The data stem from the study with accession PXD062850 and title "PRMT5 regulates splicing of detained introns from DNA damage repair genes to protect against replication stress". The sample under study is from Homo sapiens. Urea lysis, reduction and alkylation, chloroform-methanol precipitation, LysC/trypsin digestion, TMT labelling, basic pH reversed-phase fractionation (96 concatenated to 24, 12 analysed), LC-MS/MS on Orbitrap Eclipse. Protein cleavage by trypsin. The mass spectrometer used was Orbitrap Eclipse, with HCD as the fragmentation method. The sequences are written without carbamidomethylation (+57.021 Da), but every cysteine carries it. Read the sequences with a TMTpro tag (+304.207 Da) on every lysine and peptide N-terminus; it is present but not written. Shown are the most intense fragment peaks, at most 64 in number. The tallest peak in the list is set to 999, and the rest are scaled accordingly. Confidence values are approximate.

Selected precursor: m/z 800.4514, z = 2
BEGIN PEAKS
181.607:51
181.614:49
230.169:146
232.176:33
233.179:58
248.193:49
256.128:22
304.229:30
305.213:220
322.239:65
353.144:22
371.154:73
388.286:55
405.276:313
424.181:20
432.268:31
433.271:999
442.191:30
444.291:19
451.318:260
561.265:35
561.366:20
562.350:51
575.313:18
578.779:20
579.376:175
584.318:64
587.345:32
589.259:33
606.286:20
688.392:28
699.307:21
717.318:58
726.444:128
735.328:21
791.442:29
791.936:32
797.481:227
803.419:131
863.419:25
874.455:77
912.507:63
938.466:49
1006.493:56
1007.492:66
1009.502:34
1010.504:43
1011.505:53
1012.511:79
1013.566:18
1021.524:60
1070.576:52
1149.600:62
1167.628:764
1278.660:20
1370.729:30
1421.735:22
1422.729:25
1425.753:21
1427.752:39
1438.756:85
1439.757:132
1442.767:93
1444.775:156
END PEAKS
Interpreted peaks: 451.32: y1 +K, 579.38: y2 +Q, 726.44: y3 +F, 797.48: y4 +A, 912.51: y5 +D, 1070.58: y7 +GT, 1167.63: y8 +P, 584.32: y8^2, 433.27: b1 +Q, 587.35: b3 +PG, 688.39: b4 +T, 803.42: b5 +D, 874.46: b6 +A, 1021.52: b7 +F, 561.37: y2-H2O, 562.35: y2-NH3, 575.31: y8-H2O^2, 405.28: a1, 791.44: p-H2O^2, 791.94: p-NH3^2, 256.13: int PGT, 371.15: int PGTD, 442.19: int PGTDA, 589.26: int PGTDAF, 305.21: tag ion
Call: QPGTDAFQK (99%)
Modified residues: only the fixed ones
Theoretical neutral mass: 1598.8914 Da
Error: -1.9 ppm
Share of listed intensity explained: 67%
Bonds covered: 8 of 8
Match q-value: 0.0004
Neutral mass: 1598.888 Da
Stretches of unproven order: none